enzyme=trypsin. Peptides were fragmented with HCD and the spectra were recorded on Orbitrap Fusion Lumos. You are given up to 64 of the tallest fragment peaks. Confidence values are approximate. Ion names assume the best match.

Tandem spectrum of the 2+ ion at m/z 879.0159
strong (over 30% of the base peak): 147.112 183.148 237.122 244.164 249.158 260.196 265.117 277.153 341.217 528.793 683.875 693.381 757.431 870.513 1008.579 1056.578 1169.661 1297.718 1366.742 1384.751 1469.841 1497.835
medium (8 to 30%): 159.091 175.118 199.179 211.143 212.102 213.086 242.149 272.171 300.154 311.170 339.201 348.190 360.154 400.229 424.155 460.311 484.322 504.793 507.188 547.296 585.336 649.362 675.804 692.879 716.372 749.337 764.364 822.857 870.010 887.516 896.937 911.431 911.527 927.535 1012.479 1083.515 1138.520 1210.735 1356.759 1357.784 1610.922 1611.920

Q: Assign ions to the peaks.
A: y1+ (147.112); y2+ (260.196); y4+ (460.311); y8+ (887.516); y11+ (1210.735); b4+ (400.229); b5+ (547.296); b7+ (757.431); b8+ (870.513); b9+ (927.535); b10+ (1056.578); b10++ (528.793); b11+ (1169.661); b11++ (585.336); b12+ (1297.718); b12++ (649.362); b13+ (1384.751); b13++ (692.879); b14+ (1497.835); b15+ (1610.922); b13-H2O+ (1366.742); b13-H2O++ (683.875); a13+ (1356.759); a14+ (1469.841); precursor-H2O++ (870.010); internal-PL-CO (183.148); internal-PL (211.143); internal-LQ (242.149); internal-LGE (300.154); b13++ iso1 (693.381); b15+ iso1 (1611.920)

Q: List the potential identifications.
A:
  VGSRFPLLGELQSILK | confident, 99%

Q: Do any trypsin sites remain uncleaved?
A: It contains 1, located after R4.

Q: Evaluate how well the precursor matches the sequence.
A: m/z (calc) = 879.0196; error = -4.2 ppm.

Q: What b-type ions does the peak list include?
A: b4, b5, b7, b8, b9, b10, b11, b12, b13, b14 and b15.